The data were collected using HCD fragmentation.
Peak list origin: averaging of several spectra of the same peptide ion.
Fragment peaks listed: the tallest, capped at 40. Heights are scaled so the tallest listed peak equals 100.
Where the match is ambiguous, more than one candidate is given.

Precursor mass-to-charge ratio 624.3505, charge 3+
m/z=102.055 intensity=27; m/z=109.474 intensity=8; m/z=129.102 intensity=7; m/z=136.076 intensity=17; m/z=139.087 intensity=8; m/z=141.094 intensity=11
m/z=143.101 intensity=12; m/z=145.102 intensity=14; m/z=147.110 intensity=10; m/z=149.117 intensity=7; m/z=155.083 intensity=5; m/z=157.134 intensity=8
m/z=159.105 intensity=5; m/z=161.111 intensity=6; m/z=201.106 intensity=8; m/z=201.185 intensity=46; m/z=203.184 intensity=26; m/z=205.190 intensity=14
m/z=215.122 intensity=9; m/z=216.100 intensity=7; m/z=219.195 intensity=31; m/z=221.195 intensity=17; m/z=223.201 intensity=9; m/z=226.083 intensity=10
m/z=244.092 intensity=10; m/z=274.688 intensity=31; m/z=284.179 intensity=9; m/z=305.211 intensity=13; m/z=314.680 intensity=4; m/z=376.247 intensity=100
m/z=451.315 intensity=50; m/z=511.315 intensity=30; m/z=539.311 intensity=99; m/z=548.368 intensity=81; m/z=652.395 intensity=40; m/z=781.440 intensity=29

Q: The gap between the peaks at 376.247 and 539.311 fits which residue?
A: For a gap of 163.064, the match is tyrosine (Y), with residue mass 163.063.

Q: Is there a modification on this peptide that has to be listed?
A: Yes - an iTRAQ 8-plex tag on the N-terminus and an iTRAQ 8-plex tag on K11.

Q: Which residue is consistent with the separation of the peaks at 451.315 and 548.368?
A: gap=97.053; residue=proline (P); residue mass=97.053

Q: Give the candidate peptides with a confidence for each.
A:
1. [iTRAQ8plex]-AYIEALNEDPK[iTRAQ8plex] | secure, 99%

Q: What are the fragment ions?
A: 102.055 E immonium, 136.076 Y immonium, 216.100 internal-NE-CO, 226.083 internal-NE-H2O, 244.092 internal-NE, 274.688 y(2)²⁺, 305.211 cleaved tag, 376.247 b(1), 451.315 y(1), 511.315 a(2), 539.311 b(2), 548.368 y(2), 652.395 b(3), 781.440 b(4)